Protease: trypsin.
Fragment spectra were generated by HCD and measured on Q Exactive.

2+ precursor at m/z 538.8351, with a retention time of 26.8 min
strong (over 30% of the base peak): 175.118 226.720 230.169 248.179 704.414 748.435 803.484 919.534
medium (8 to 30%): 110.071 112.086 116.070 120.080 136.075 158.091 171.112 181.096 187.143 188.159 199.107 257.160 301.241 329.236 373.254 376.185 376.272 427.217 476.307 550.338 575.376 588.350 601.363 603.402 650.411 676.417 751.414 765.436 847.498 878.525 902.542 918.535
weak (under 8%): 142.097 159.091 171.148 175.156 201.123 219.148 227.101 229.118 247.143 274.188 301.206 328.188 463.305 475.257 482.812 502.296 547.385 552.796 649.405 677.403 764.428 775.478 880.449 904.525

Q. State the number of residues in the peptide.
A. 7 residues.

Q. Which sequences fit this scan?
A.
- [TMT6plex]-VFVEVVR (confidence 0.99)

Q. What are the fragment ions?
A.
112.086 → Imm-R-NH3
120.080 → Imm-F
158.091 → y1-NH3
159.091 → y1-NH3 isotope
175.118 → y1
201.123 → int VE-CO
219.148 → int FV-CO
229.118 → int VE
230.169 → tag ion
247.143 → int FV
257.160 → y2-NH3
274.188 → y2
301.241 → a1
328.188 → int VEV
329.236 → b1
373.254 → y3
376.185 → int FVE
475.257 → int FVEV
476.307 → b2
502.296 → y4
547.385 → a3
575.376 → b3
601.363 → y5
676.417 → a4
704.414 → b4
748.435 → y6
775.478 → a5
803.484 → b5
902.542 → b6

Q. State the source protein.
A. AIG2-like protein B (AIG2LB, Q9FIX1), residues 90 to 96; it is shared, with other genes numbering 3.

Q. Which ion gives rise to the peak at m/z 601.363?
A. m/z: 601.363 | Ion: y5 | Description: the last 5 residues (VEVVR), charge 1+

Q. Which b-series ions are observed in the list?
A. b1, b2, b3, b4, b5 and b6.

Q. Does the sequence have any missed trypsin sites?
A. No.